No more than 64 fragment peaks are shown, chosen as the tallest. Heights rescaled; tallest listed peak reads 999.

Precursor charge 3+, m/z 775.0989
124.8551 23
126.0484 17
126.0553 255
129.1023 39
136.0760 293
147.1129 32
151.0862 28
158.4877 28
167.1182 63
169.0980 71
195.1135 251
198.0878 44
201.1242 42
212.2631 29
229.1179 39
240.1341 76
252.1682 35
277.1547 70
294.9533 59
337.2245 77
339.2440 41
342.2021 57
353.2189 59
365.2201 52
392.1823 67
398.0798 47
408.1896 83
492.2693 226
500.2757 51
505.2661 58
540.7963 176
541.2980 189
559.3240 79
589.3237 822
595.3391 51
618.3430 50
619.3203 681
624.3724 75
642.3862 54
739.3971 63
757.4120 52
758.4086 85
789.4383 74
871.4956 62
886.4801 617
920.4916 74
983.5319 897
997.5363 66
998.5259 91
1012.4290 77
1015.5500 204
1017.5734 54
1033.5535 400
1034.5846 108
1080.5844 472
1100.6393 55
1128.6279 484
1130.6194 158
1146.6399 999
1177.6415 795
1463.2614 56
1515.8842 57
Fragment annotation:
- y5, 619.3203
- y8, 886.4801
- y9, 983.5319
- y9(2+), 492.2693
- y10, 1080.5844
- y10(2+), 540.7963
- y11, 1177.6415
- y11(2+), 589.3237
- b6, 642.3862
- b7, 757.4120
- b9, 1033.5535
- b10, 1146.6399
- b2-18, 240.1341
- b6-18, 624.3724
- b7-18, 739.3971
- b9-18, 1015.5500
- b10-18, 1128.6279
- int. PP-28, 167.1182
- int. PA, 169.0980
- int. PP, 195.1135
- int. LD-28, 201.1242
- int. LD, 229.1179
- int. LY, 277.1547
- int. ILD, 342.2021
- int. PPAV, 365.2201
- int. DLY, 392.1823
- int. LDLY, 505.2661
- int. PPPPAV, 559.3240
- Y immonium, 136.0760
- y10(2+) iso1, 541.2980
Putative peptide: EKSAILDLYIPPPPAVPYSPR
Reliability: 0.90
PTMs: none; Theoretical neutral mass: 2322.2624 Da; Precursor mass error: +5.4 ppm; Share of listed intensity explained: 80%; Neutral mass: 2322.275 Da

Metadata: Source species: Homo sapiens. Cleavage enzyme: trypsin. The peptide ions were fragmented by HCD.